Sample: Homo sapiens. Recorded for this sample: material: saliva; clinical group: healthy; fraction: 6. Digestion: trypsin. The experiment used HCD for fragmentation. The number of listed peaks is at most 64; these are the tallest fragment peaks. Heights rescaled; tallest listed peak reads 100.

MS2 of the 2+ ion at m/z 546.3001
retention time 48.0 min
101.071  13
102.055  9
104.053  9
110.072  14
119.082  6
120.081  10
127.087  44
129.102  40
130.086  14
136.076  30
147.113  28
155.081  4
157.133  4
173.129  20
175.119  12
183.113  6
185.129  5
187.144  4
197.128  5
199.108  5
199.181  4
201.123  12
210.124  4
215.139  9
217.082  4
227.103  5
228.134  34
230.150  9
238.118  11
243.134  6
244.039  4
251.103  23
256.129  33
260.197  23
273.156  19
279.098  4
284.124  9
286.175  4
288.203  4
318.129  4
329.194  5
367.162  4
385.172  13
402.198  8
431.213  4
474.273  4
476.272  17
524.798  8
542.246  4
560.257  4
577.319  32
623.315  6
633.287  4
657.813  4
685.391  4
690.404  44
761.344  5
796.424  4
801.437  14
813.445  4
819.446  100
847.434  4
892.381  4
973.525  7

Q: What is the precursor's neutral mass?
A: Neutral mass: 1090.586 Da; formula: (m/z − 1.00728) × 2.

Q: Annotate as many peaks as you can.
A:
mz,ion
147.113,y1 +K
260.197,y2 +L
476.272,y4 +SE
577.319,y5 +T
690.404,y6 +L
819.446,y7 +E
474.273,y8^2 +K
273.156,b2 +(carb)-TK
402.198,b3 +E
129.102,y1-H2O
130.086,y1-NH3
801.437,y7-H2O
256.129,b2-NH3
385.172,b3-NH3
187.144,int LT-CO
197.128,int LT-H2O
215.139,int LT
217.082,int SE
243.134,int EL
318.129,int TSE
431.213,int ELTS
102.055,Imm-E

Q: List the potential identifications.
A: (carb)-TKELTSELK (confidence 0.99)

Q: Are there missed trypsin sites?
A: Cleavage did not occur after K2; the total is 1.

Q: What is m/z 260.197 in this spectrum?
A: m/z 260.197 is labelled y2, which refers to the last 2 residues (LK), charge 1+.

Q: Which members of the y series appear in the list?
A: y1, y2, y4, y5, y6, y7 and y8.

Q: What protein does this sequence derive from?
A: Neutrophil gelatinase-associated lipocalin (LCN2, P80188), residues 161 to 169.